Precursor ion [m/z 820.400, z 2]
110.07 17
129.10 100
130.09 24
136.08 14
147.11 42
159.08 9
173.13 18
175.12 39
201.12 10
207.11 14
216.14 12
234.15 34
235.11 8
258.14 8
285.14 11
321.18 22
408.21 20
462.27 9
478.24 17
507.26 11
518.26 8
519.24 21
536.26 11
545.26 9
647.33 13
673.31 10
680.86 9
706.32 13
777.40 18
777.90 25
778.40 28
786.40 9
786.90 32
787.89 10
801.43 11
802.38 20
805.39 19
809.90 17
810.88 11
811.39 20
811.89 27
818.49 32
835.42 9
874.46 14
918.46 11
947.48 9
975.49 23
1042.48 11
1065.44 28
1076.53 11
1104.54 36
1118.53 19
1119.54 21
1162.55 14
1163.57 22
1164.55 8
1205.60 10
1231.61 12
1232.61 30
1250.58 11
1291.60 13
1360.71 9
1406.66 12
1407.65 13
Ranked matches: {"AYSRPTEGLEQSSSK": "very high, 99%"}
Calculated mass: 1638.7849 Da
Share of listed intensity explained: 49%
Bond coverage: 10 of 14
Precursor neutral mass: 1638.785 Da
Stretches of unproven order: A1-Y2, S3-R4, P5-E7
Interpreted peaks:
y1-H2O 129.10
y1 147.11
b10 1104.54
y2 234.15
b11 1232.61
y7 778.40
precursor-NH3++ 811.89
y1-NH3 130.09
b9 975.49
y3 321.18
y5-NH3 519.24
y4 408.21
precursor-H2O++ 811.39
b7 805.39
b4 478.24
imm(Y) 136.08
a2 207.11
b13 iso1 1407.65
b13 1406.66
y2-H2O 216.14
y5 536.26
y8 835.42
y5-H2O 518.26
b2 235.11

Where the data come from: enzyme=trypsin. Fragmented by HCD.